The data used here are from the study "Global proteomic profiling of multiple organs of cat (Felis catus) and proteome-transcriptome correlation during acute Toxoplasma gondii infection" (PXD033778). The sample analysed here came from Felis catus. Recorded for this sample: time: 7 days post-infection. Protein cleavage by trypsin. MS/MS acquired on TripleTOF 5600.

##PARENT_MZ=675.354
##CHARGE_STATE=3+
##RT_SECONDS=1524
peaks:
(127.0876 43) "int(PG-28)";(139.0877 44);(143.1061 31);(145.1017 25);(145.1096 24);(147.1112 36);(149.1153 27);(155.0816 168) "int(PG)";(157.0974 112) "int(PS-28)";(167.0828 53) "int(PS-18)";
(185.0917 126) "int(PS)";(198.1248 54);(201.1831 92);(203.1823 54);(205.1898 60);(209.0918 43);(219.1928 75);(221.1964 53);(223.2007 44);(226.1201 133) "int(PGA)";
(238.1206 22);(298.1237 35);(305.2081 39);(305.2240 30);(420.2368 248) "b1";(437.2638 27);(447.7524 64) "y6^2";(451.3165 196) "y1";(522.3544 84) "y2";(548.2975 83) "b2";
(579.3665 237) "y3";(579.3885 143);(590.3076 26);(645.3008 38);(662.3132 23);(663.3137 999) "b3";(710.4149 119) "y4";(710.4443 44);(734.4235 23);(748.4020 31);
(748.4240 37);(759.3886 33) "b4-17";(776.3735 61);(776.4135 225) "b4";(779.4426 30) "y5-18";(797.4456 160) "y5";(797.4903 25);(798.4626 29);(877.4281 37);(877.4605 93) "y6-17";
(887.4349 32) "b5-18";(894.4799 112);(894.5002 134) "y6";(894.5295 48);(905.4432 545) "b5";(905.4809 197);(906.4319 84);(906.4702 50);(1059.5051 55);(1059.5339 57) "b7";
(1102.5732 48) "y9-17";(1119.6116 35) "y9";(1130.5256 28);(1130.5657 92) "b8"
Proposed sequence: [iTRAQ8plex]-DQDLEPGAPSMGAK[iTRAQ8plex]
Estimated probability: 0.99
Alternatives: n/a
Chemical formula: C72[13C]14H142N22[15N]2O29S
Calculated monoisotopic mass: 2023.0506 Da
Backbone bonds with an ion: 12 of 13
Taxon: Felis catus